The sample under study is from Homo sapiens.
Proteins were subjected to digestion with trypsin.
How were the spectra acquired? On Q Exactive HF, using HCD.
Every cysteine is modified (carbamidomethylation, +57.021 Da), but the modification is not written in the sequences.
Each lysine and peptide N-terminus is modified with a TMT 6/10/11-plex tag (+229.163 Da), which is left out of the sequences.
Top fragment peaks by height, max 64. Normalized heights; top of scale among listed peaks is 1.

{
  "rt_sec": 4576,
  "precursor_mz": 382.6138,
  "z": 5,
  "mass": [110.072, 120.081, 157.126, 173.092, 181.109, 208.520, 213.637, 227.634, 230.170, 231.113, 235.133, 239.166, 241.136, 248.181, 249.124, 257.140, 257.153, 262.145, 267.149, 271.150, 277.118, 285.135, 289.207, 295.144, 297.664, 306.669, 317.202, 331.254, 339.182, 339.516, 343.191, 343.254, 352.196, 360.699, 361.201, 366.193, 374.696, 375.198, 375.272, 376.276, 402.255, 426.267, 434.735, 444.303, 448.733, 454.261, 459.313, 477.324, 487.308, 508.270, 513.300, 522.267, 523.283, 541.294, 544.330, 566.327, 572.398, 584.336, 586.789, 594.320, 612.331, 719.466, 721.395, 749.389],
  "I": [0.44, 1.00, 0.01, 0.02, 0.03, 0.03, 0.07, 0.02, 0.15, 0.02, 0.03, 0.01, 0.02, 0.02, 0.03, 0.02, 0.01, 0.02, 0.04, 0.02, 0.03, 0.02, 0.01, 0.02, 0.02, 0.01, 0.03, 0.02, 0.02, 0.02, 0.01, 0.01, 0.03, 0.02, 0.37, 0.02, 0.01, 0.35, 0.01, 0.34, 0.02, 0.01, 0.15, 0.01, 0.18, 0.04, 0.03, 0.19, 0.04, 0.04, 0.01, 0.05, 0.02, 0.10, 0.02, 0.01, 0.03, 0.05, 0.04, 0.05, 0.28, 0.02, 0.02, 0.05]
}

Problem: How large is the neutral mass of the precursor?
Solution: Multiplying (m/z − 1.00728) by 5 gives a neutral mass of 1908.033 Da.

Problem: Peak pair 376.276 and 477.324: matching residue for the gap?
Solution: The two peaks differ by 101.048; this matches threonine (T), residue mass 101.048.

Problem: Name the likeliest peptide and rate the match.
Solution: SHSAHFFEFLTK (confidence 0.99)

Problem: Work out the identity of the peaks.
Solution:
376.276	y1
477.324	y2
239.166	y2^2
317.202	b1
454.261	b2
227.634	b2^2
541.294	b3
271.150	b3^2
612.331	b4
306.669	b4^2
749.389	b5
375.198	b5^2
448.733	b6^2
522.267	b7^2
586.789	b8^2
459.313	y2-18
572.398	y3-18
719.466	y4-18
523.283	b3-18
262.145	b3-18^2
594.320	b4-18
297.664	b4-18^2
366.193	b5-18^2
289.207	a1
426.267	a2
513.300	a3
584.336	a4
721.395	a5
249.124	int. FE-28
257.140	int. HF-28
267.149	int. FF-28
277.118	int. FE
285.135	int. HF
295.144	int. FF
110.072	immonium H
120.081	immonium F
230.170	tag ion

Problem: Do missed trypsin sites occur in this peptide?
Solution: No missed cleavages.

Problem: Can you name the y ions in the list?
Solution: y1 and y2.

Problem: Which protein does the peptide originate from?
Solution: D-dopachrome decarboxylase (DDT, P30046), residues 76 to 87; it is shared, with other genes numbering 1.